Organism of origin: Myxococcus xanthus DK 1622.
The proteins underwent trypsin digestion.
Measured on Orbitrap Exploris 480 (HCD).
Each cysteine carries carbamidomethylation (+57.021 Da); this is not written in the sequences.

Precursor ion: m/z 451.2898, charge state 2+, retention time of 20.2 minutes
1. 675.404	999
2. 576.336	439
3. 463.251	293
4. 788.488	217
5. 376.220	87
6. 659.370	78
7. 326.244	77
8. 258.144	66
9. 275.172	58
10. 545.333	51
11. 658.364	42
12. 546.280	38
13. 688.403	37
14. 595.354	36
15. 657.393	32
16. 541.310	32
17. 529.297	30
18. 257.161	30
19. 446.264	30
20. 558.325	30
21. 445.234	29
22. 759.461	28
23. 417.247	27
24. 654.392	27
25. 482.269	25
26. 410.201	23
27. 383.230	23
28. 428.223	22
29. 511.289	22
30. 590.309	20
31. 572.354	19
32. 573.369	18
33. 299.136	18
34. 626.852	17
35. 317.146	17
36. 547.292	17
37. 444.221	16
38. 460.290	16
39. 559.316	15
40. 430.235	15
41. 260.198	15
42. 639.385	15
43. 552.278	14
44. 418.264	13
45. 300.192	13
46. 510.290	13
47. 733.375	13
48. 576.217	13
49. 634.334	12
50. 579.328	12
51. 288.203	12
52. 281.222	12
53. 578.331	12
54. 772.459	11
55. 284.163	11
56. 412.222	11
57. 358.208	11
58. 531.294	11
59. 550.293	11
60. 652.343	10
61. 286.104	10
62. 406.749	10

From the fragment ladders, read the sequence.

Neutral mass 900.565 Da (precursor m/z 451.2898, 2+).

y-ion series, C-terminus onward, starting at 19.018 (water plus a proton):
y2 275.172: +256.154 = a gap (could be K + Q, in either order)
y3 376.220: +101.048 = T
y4 463.251: +87.031 = S
y5 576.336: +113.085 = L/I
y6 675.404: +99.068 = V
y7 788.488: +113.084 = L/I
Gap from the last y ion to MH+: 113.08 = L/I

From these steps alone: LLVLST<256.154>. L = Leu or Ile.

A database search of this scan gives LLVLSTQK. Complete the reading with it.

QK weighs 256.154, for the gap of 256.154.
Calculated mass 900.564 Da; observed 900.565 Da.

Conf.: confident
Peaks accounted for:
y6: 675.404
y5: 576.336
y4: 463.251
y7: 788.488
y3: 376.220
b3: 326.244
y2-17: 258.144
y2: 275.172
y6-18: 657.393
y2-18: 257.161
y5-18: 558.325
int(STQ-18): 299.136
int(STQ): 317.146
int(VLS): 300.192
y3-18: 358.208